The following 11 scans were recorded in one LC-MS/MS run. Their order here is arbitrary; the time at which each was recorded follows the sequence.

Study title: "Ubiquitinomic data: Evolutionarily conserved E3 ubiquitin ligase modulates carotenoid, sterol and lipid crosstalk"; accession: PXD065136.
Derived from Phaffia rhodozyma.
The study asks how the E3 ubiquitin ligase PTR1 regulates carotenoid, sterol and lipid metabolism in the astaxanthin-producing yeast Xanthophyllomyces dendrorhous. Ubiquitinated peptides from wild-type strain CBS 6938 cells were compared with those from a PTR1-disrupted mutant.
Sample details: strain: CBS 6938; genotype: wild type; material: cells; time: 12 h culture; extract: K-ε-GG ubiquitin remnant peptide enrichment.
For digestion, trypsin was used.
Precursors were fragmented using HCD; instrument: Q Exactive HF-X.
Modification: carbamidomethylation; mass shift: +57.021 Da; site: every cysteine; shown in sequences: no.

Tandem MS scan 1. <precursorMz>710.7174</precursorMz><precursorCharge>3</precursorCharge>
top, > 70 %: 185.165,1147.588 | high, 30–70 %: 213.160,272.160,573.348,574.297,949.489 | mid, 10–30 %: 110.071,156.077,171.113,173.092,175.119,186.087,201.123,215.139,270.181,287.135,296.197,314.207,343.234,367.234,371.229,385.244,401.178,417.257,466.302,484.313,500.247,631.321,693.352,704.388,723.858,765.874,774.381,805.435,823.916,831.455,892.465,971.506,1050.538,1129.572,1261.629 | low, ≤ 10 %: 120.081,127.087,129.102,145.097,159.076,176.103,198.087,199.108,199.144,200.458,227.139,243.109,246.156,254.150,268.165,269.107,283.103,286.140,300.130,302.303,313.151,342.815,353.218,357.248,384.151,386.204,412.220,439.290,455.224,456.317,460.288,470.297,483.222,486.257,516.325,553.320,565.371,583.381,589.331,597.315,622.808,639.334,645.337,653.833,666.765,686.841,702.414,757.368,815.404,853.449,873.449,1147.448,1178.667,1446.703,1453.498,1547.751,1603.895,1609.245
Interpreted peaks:
175.119: y1
417.257: y2
516.325: y3
573.348: y4
704.388: y5
805.435: y6
892.465: y7
949.489: y8
1050.538: y9
1147.588: y10
574.297: y10++
1261.629: y11
631.321: y11++
1446.703: y13
723.858: y13++
1547.751: y14
774.381: y14++
823.916: y15++
873.449: y16++
213.160: b2
314.207: b3
385.244: b4
484.313: b5
583.381: b6
1129.572: y10-H2O
622.808: y11-NH3++
686.841: y12-NH3++
765.874: y14-NH3++
815.404: y15-NH3++
296.197: b3-H2O
367.234: b4-H2O
466.302: b5-H2O
565.371: b6-H2O
185.165: a2
357.248: a4
456.317: a5
145.097: TA-CO internal
159.076: TG internal
171.113: AV internal
173.092: TA internal
186.087: GQ internal
199.108: PT internal
199.144: VV internal
201.123: VT internal
215.139: LT internal
243.109: QN internal
254.150: TAV-H2O internal
270.181: AVV internal
272.160: TAV internal
287.135: TGQ internal
300.130: GQN internal
313.151: NPT internal
371.229: TAVV internal
386.204: VTGQ internal
401.178: TGQN internal
Top hit: VLTAVVTGQNPTGSTMGVK[GG]R
How sure: 99%
tR = 56.7 min

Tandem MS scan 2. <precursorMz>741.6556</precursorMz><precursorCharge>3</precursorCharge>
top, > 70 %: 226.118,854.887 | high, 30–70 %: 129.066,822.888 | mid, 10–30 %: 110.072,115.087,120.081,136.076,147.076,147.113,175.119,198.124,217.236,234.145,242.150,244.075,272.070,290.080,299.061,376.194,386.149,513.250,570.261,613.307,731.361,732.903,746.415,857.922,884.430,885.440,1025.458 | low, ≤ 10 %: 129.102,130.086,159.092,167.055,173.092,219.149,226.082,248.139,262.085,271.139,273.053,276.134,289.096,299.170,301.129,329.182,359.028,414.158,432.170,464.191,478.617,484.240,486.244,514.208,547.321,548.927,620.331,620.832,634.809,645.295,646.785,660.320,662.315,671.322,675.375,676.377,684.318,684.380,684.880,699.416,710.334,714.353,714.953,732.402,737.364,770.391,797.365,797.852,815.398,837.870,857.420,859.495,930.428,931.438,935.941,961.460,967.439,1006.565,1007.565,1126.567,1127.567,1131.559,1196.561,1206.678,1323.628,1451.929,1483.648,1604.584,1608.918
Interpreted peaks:
175.119: y1
376.194: y3
513.250: y4
660.320: y5
731.361: y6
1025.458: y8
1323.628: y12
662.315: y12++
1483.648: y13
854.887: y15++
967.439: y17++
645.295: y17+++
290.080: b2
961.460: y8-CH4SO
797.365: y14-H2O++
797.852: y14-NH3++
822.888: y15-CH4SO++
272.070: b2-H2O
262.085: a2
242.150: AGI internal
289.096: CGA internal
299.170: GAGI internal
386.149: CPQ internal
514.208: QPQC internal
110.072: imm(H)
120.081: imm(F)
Top hit: ECPQPQCGAGIFM[Oxidation]AFHSNR
How sure: 99%
tR = 74.4 min

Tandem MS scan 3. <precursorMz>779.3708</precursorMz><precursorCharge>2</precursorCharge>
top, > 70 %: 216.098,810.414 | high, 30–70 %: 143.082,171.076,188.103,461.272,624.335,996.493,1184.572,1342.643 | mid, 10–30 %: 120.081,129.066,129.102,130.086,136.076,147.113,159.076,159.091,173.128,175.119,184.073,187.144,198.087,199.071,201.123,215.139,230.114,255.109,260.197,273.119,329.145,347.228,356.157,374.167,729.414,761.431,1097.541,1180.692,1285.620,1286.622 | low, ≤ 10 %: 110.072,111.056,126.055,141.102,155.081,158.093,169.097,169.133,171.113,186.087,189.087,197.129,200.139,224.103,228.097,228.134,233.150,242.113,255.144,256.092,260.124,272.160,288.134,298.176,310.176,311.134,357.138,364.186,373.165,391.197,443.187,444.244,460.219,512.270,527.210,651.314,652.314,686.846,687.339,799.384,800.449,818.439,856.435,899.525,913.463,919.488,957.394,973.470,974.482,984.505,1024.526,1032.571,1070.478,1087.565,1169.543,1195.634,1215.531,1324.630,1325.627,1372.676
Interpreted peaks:
147.113: y1
260.197: y2
347.228: y3
461.272: y4
624.335: y5
810.414: y6
996.493: y7
1097.541: y8
1184.572: y9
1285.620: y10
1342.643: y11
216.098: b2
273.119: b3
374.167: b4
129.102: y1-H2O
130.086: y1-NH3
444.244: y4-NH3
1324.630: y11-H2O
1325.627: y11-NH3
198.087: b2-H2O
199.071: b2-NH3
255.109: b3-H2O
256.092: b3-NH3
356.157: b4-H2O
357.138: b4-NH3
443.187: b5-H2O
188.103: a2
159.076: TG internal
171.076: TS-H2O internal
173.128: SL-CO internal
189.087: TS internal
201.123: SL internal
242.113: TGT-H2O internal
260.124: TGT internal
288.134: TW internal
373.165: WW internal
136.076: imm(Y)
159.091: imm(W)
1286.622: y10 M+1
Top hit: NTGTSTWWYNSLK
How sure: 99%
tR = 84.1 min

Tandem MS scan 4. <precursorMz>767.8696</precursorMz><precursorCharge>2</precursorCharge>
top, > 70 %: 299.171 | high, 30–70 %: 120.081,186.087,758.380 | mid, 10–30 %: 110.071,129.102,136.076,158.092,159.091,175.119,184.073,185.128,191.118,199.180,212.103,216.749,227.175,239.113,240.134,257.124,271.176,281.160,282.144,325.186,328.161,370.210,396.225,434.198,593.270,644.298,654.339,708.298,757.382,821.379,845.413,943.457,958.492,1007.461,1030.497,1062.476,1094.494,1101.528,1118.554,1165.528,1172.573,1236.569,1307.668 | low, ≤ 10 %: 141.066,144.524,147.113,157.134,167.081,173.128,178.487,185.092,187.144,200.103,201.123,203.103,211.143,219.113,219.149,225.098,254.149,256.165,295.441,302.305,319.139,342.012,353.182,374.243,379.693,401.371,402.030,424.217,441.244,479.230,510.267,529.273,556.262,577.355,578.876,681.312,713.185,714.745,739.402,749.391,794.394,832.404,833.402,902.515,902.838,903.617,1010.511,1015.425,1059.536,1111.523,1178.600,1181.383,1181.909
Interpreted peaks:
147.113: y1
479.230: y4
593.270: y5
708.298: y6
821.379: y7
1007.461: y8
1094.494: y9
1165.528: y10
1236.569: y11
186.087: b2
299.171: b3
370.210: b4
441.244: b5
129.102: y1-H2O
201.123: y2-NH3
529.273: y5-CH4SO
644.298: y6-CH4SO
757.382: y7-CH4SO
943.457: y8-CH4SO
1030.497: y9-CH4SO
1101.528: y10-CH4SO
1172.573: y11-CH4SO
281.160: b3-H2O
282.144: b3-NH3
353.182: b4-NH3
424.217: b5-NH3
510.267: b6-H2O
158.092: a2
271.176: a3
256.165: ALA internal
159.091: imm(W)
Top hit: NALAASWLDNNM[Oxidation]AK
How sure: 99%
Further peaks fit a co-eluting peptide: VCANHVITTDMTLSPNIGSDR/3 at m/z 767.70, with y1 175.119, y4 434.198, b6 681.312, y7 758.380, b7 794.394, y8 845.413, y9 958.492, y10 1059.536, b10 1111.523
tR = 73.3 min

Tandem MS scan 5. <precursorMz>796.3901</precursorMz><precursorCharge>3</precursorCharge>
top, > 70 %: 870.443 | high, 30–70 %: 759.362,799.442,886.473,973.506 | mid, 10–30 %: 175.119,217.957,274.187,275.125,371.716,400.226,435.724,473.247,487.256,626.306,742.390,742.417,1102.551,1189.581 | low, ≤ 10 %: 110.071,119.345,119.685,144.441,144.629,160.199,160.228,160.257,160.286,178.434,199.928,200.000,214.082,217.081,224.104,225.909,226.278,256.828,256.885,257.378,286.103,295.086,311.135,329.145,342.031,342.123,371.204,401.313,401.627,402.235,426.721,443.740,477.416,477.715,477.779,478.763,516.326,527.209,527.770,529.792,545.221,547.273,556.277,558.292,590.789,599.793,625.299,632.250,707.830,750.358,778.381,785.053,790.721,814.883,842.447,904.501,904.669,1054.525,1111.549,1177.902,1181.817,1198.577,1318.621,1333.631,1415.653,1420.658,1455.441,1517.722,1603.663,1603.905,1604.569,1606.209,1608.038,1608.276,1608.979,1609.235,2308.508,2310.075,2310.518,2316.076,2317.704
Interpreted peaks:
175.119: y1
274.187: y2
516.326: y3
742.417: y5
371.716: y5++
799.442: y6
400.226: y6++
886.473: y7
443.740: y7++
973.506: y8
487.256: y8++
1102.551: y9
1189.581: y10
1333.631: y12
1420.658: y13
1517.722: y14
759.362: y14++
473.247: b5
742.390: b8
870.443: b9
435.724: b9++
1054.525: b11
527.770: b11++
1111.549: b12
556.277: b12++
1198.577: b13
599.793: b13++
707.830: b15++
750.358: y14-H2O++
814.883: y15-NH3++
426.721: b9-H2O++
547.273: b12-H2O++
590.789: b13-H2O++
842.447: a9
790.721: prec-NH3+++
217.081: SE internal
329.145: PSGS internal
545.221: PSGSSE internal
Top hit: GATSRPTAQPSGSSESSGPEK[GG]VR
How sure: 99%
tR = 17.8 min

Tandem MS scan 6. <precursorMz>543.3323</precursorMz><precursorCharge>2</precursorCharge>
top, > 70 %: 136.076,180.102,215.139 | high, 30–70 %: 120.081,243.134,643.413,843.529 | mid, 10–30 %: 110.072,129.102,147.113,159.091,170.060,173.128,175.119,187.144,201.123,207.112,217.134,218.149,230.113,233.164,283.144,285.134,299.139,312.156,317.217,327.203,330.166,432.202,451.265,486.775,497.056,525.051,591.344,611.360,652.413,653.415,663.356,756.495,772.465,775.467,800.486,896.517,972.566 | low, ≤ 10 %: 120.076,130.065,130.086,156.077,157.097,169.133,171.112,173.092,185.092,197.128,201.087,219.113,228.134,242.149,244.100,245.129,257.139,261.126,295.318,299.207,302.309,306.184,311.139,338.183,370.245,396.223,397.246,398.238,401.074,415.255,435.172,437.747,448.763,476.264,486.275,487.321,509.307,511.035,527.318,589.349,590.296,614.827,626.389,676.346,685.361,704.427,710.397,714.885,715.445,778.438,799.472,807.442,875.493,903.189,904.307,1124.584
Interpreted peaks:
147.113: y1
218.149: y2
317.217: y3
487.321: y5
643.413: y7
756.495: y8
843.529: y9
972.566: y10
243.134: b2
330.166: b3
129.102: y1-H2O
130.086: y1-NH3
201.123: y2-NH3
299.207: y3-H2O
527.318: y6-NH3
626.389: y7-NH3
312.156: b3-H2O
215.139: a2
228.134: GGL internal
327.203: LVGG internal
Top hit: LESLVGGLVAK
How sure: 99%
tR = 74.1 min

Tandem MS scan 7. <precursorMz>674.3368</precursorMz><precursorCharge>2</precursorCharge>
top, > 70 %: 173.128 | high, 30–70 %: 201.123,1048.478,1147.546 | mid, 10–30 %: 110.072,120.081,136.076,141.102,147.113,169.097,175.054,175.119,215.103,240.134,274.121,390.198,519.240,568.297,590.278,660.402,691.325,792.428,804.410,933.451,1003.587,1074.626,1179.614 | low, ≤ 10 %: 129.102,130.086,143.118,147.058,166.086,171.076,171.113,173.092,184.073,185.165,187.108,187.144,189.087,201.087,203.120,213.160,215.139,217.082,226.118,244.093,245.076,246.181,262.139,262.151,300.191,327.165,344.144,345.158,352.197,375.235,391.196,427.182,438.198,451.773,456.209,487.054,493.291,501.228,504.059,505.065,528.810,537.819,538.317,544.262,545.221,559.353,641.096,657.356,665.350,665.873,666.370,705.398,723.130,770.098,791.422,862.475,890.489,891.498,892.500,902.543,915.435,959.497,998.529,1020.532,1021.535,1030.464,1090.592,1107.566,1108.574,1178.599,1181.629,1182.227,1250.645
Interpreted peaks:
147.113: y1
262.139: y2
390.198: y4
519.240: y5
590.278: y6
691.325: y7
804.410: y8
933.451: y9
1048.478: y10
1147.546: y11
201.123: b2
300.191: b3
544.262: b5
129.102: y1-H2O
130.086: y1-NH3
501.228: y5-H2O
915.435: y9-H2O
1030.464: y10-H2O
173.128: a2
173.092: TA internal
185.165: IV-CO internal
187.108: VD-CO internal
187.144: LT-CO internal
201.087: AE internal
213.160: IV internal
215.103: VD internal
215.139: LT internal
217.082: DE-CO internal
244.093: GAD internal
245.076: DE internal
344.144: VDE internal
Top hit: SIVDELTAEGADK
How sure: 99%
tR = 74.3 min

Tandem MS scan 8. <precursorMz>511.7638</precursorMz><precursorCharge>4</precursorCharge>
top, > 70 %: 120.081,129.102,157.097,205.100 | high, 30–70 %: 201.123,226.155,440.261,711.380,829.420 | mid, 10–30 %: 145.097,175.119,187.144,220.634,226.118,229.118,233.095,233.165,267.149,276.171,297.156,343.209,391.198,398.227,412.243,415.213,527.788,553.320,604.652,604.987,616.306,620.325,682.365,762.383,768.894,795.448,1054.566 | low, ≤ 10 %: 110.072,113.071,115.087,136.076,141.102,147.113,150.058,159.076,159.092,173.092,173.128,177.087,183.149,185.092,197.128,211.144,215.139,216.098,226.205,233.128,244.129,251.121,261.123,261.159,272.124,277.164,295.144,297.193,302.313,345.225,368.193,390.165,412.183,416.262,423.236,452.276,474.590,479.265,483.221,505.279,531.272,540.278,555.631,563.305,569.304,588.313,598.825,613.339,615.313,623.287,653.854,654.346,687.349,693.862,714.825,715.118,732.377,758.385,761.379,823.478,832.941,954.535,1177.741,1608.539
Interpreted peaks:
175.119: y1
343.209: y3
440.261: y4
220.634: y4++
569.304: y5
829.420: y7
415.213: y7++
479.265: y8++
1054.566: y9
527.788: y9++
563.305: y10++
598.825: y11++
711.380: y13++
474.590: y13+++
768.894: y14++
832.941: y15++
555.631: y15+++
604.652: y16+++
233.095: b2
623.287: b5
423.236: y4-NH3
653.854: y12-H2O++
654.346: y12-NH3++
205.100: a2
297.156: PQA internal
297.193: APK internal
368.193: PQAA internal
390.165: PYE internal
391.198: FKD internal
412.183: DPQA internal
615.313: PKPYE internal
120.081: imm(F)
136.076: imm(Y)
604.987: y16+++ M+1
Top hit: TMFKDPQAAPKPYEPPAR
How sure: 99%
Further peaks fit a co-eluting peptide: DILEHAGIR/2 at m/z 512.28, with b2 229.118, y3 345.225, y4 416.262, y5 553.320, y6 682.365, y7 795.448
tR = 47.7 min

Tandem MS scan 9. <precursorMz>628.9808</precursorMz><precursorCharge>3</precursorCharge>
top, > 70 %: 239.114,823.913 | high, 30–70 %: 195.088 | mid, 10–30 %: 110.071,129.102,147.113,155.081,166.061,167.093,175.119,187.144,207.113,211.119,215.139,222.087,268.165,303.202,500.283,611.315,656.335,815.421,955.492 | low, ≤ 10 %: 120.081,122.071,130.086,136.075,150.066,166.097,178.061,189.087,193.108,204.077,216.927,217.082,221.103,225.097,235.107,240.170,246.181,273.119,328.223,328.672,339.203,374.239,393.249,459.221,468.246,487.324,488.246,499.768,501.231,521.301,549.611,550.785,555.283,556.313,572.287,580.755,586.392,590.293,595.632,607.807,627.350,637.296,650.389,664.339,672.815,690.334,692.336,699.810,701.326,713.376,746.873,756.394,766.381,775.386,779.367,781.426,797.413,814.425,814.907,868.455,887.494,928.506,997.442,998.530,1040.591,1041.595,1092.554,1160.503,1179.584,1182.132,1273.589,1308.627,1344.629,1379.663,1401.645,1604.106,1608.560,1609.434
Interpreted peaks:
147.113: y1
246.181: y2
303.202: y3
374.239: y4
487.324: y5
650.389: y6
781.426: y7
868.455: y8
955.492: y9
1092.554: y10
1179.584: y11
590.293: y11++
1308.627: y12
1379.663: y13
690.334: y13++
746.873: y14++
775.386: y15++
823.913: y16++
549.611: y16+++
239.114: b2
699.810: b13++
129.102: y1-H2O
130.086: y1-NH3
766.381: y15-H2O++
814.907: y16-H2O++
221.103: b2-H2O
211.119: a2
155.081: PG internal
189.087: ES-CO internal
217.082: ES internal
225.097: SH internal
268.165: PGI internal
339.203: PGIA internal
468.246: PGIAE internal
110.071: imm(H)
136.075: imm(Y)
Top hit: THPGIAESHSSMYLAGVK
How sure: 99%
tR = 49.4 min

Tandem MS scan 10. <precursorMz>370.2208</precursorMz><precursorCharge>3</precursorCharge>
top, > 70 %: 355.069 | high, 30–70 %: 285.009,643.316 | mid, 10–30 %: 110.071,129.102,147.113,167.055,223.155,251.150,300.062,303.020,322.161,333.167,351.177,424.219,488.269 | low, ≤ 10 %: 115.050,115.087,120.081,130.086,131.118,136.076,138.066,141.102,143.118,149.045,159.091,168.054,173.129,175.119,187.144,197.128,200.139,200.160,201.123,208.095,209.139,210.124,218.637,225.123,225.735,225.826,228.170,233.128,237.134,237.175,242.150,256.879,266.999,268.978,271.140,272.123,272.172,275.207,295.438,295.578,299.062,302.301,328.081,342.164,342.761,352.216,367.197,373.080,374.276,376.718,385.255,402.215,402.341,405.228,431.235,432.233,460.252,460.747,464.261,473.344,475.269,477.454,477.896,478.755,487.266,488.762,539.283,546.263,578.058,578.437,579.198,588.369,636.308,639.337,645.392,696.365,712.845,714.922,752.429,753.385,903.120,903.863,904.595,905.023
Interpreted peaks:
147.113: y1
275.207: y2
374.276: y3
473.344: y4
237.175: y4++
588.369: y5
645.392: y6
237.134: b2
351.177: b3
464.261: b4
636.308: b6
129.102: y1-H2O
130.086: y1-NH3
333.167: b3-H2O
209.139: a2
110.071: imm(H)
Top hit: HVNIGDVVKK
How sure: 99%
tR = 28.5 min

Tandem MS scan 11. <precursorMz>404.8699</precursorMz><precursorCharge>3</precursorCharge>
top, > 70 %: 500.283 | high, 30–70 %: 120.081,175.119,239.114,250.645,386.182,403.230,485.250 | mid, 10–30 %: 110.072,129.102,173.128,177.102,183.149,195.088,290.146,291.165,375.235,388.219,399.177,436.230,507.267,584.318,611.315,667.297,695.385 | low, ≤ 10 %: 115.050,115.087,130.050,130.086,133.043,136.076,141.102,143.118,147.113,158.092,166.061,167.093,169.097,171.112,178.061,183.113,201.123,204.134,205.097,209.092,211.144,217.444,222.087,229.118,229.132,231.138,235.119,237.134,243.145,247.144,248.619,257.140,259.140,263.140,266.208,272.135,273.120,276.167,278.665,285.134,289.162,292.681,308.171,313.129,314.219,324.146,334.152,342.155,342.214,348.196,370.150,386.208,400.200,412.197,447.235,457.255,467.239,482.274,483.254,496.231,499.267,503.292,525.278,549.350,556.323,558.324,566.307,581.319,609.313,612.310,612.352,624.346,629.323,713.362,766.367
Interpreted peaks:
175.119: y1
289.162: y2
436.230: y3
507.267: y4
667.297: y5
334.152: y5++
766.367: y6
205.097: b2
447.235: b3
158.092: y1-NH3
272.135: y2-NH3
177.102: a2
120.081: imm(F)
133.043: imm(C(cam))
Top hit: GFK[GG]VCAFNR
How sure: 99%
Further peaks fit a co-eluting peptide: THFVVEPIDR/3 at m/z 404.88, with b2 239.114, y2 290.146, b3 386.182, y3 403.230, b4 485.250, y4 500.283, b5 584.318, y5 629.323, b6 713.362
tR = 48.6 min